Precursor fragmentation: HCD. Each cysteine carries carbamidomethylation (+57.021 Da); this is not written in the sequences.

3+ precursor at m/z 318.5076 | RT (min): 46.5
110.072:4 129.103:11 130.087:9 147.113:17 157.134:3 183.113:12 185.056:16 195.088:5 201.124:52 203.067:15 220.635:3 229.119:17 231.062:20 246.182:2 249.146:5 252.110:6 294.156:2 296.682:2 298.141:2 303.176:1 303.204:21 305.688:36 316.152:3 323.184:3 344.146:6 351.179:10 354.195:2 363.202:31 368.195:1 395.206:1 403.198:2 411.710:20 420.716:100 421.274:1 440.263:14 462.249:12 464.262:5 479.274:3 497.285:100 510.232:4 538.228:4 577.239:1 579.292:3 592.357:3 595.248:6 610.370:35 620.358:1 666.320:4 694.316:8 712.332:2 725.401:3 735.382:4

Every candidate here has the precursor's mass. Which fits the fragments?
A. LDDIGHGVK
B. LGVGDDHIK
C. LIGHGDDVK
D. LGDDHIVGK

Option A. Counting the matched b and y ions gives 14 for A, 3 for B, 3 for C and 4 for D.

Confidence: 0.99
Annotated peaks: 497.285 y_5 | 420.716 y_8^2 | 201.124 a_2 | 305.688 y_6^2 | 610.370 y_6 | 363.202 y_7^2 | 303.204 y_3 | 231.062 internal-DD | 411.710 y_8-H2O^2 | 229.119 b_2 | 147.113 y_1 | 203.067 internal-DD-CO | 440.263 y_4 | 129.103 y_1-H2O | 351.179 internal-GHGV | 130.087 y_1-NH3 | 252.110 internal-GHG | 344.146 b_3 | 249.146 y_5^2 | 195.088 internal-GH | 110.072 H immonium | 316.152 a_3 | 220.635 y_4^2 | 725.401 y_7 | 354.195 y_7-H2O^2 | 294.156 internal-HGV | 246.182 y_2